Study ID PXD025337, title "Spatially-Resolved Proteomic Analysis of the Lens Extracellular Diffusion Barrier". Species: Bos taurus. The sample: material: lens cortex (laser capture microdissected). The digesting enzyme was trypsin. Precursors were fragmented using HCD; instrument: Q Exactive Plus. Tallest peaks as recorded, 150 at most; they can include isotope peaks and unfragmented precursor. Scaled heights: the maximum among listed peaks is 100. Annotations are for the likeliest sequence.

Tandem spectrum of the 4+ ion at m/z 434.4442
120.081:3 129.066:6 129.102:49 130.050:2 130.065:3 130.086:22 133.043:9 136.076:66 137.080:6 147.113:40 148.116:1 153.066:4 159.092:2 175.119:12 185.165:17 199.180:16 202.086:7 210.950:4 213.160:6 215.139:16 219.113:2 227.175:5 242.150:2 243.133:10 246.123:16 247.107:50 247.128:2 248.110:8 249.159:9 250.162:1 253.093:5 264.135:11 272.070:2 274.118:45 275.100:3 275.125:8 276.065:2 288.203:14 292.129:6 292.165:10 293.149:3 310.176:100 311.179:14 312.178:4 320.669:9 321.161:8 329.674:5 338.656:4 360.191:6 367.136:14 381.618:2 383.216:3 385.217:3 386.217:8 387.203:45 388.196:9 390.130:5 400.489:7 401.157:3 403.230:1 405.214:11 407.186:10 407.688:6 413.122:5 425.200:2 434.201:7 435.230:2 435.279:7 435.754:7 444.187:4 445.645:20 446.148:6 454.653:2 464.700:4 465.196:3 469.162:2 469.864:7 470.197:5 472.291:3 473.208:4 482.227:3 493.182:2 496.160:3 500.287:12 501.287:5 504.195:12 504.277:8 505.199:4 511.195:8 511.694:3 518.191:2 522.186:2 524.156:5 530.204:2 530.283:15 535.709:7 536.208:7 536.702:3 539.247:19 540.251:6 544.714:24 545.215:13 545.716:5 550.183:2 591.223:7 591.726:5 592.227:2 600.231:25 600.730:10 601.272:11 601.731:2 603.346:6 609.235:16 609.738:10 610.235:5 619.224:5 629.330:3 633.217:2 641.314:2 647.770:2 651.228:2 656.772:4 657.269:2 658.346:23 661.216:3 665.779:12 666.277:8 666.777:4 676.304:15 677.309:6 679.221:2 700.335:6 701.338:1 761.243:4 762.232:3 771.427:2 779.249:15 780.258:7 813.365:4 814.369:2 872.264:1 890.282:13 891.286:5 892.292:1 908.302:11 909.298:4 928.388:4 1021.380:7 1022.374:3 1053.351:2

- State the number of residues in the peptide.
  14 residues.

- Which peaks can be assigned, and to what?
  147.113 (y1 +K), 310.176 (y2 +Y), 425.200 (y3 +D), 482.227 (y4 +G), 539.247 (y5 +G), 676.304 (y6 +H), 338.656 (y6^2), 813.365 (y7 +H), 407.186 (y7^2), 928.388 (y8 +D), 464.700 (y8^2), 544.714 (y9^2 +C(cam)), 609.235 (y10^2 +E), 665.779 (y11^2 +L), 444.187 (y11^3), 292.129 (b2 +QY), 405.214 (b3 +I), 129.102 (y1-18), 130.086 (y1-17), 292.165 (y2-18), 293.149 (y2-17), 465.196 (y4-17), 535.709 (y9-18^2), 600.231 (y10-18^2), 656.772 (y11-18^2), 274.118 (b2-18), 275.100 (b2-17), 387.203 (b3-18), 500.287 (b4-18), 629.330 (b5-18), 264.135 (a2), 199.180 (internal IL-28), 215.139 (internal LE-28), 227.175 (internal IL), 243.133 (internal LE), 247.128 (internal HH-28), 253.093 (internal DH), 275.125 (internal HH), 276.065 (internal C(cam)D), 367.136 (internal HGGD), 413.122 (internal C(cam)DH), 518.191 (internal LEC(cam)D), 550.183 (internal C(cam)DHH), 133.043 (imm C(cam)), 136.076 (imm Y), 137.080 (imm Y+i), 148.116 (y1+i), 311.179 (y2+i), 407.688 (y7^2+i), 501.287 (b4-18+i), 536.208 (y9-18^2+i), 540.251 (y5+i), 545.215 (y9^2+i), 545.716 (y9^2+2i), 600.730 (y10-18^2+i), 609.738 (y10^2+i), 610.235 (y10^2+2i), 657.269 (y11-18^2+i), 666.277 (y11^2+i), 666.777 (y11^2+2i), 677.309 (y6+i), 814.369 (y7+i)

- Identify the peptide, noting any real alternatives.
  1) QYILEC(cam)DHHGGDYK: firm